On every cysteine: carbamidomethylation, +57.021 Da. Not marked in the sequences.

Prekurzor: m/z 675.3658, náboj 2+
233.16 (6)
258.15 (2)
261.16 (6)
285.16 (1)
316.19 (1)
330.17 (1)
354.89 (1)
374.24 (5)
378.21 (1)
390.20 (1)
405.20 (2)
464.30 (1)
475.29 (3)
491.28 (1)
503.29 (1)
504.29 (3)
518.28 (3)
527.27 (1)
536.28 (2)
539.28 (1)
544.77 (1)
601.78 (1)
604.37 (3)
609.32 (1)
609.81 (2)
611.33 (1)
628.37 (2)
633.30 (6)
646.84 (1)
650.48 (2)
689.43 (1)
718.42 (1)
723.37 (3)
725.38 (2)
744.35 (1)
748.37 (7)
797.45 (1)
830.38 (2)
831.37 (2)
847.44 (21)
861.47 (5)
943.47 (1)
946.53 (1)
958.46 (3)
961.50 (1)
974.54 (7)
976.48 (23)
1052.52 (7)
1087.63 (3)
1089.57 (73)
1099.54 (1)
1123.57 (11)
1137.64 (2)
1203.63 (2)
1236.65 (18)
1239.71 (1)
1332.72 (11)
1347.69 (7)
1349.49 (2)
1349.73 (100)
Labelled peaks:
  233.16 a2
  261.16 b2
  330.17 int(K(+86.04)D)
  374.24 b3
  390.20 int(FLE)
  475.29 a4
  503.29 b4
  518.28 y4
  536.28 y8-H2O 2+
  609.81 y9-H2O 2+
  633.30 y5
  847.44 y6
  943.47 b7-H2O
  958.46 y7-H2O
  961.50 b7
  976.48 y7
  1089.57 y8
  1203.63 b9
  1236.65 y9
  1349.73 parent
Likeliest peptide: LFLEK(+86.04)DEEIK
Posterior probability: 90%
Could also be: -
Modified residues: hydroxyisobutyrylation on K5
Formula: C62H100N12O21
Cleavages seen: 8 of 9
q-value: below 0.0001
Taxon: Mus musculus
Precursor neutral mass: 1348.717 Da
Residues the ladder does not order: E8-I9

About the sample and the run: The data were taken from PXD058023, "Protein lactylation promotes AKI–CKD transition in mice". Species of origin: Mus musculus. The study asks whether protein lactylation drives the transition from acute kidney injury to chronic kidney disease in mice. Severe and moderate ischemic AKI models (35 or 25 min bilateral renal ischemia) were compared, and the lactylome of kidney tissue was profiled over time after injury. Digested with trypsin. Measured on timsTOF Pro. Note that fragments of known charge are reported as if singly charged.